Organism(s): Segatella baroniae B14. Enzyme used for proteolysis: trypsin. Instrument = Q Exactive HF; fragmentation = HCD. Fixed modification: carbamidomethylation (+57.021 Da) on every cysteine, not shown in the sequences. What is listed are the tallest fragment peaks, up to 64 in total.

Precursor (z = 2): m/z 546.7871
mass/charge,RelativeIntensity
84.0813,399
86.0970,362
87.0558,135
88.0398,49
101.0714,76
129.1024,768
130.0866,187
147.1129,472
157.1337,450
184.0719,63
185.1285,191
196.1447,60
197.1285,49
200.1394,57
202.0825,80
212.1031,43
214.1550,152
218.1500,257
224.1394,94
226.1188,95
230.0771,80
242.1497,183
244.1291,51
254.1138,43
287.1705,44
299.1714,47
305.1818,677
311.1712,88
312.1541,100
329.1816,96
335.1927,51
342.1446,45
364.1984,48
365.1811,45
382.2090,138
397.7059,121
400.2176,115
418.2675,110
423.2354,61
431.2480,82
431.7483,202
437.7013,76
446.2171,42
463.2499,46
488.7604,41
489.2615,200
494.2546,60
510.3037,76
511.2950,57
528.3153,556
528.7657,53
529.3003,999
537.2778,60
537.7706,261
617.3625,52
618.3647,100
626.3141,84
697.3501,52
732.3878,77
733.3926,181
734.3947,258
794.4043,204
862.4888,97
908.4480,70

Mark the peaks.
y1 147.1129
y3 335.1927
y4 463.2499
y5 626.3141
y6 697.3501
y7 794.4043
y7++ 397.7059
y8 908.4480
b2 185.1285
b3 299.1714
y1-H2O 129.1024
y1-NH3 130.0866
a2 157.1337
immonium K-NH3 84.0813
immonium L/I 86.0970
immonium N 87.0558
immonium Q 101.0714

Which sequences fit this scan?
AINPAYQTSK
ID confidence: near certain
Next best: nothing close

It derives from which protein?
Putative outer membrane protein, OMP85 family (PBR_2140, D8DWS2), residues 699 to 708.

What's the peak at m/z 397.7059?
m/z 397.7059: y7++, the last 7 residues (PAYQTSK), charge 2+.

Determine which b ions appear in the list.
b2 and b3.

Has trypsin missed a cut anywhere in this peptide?
It has none.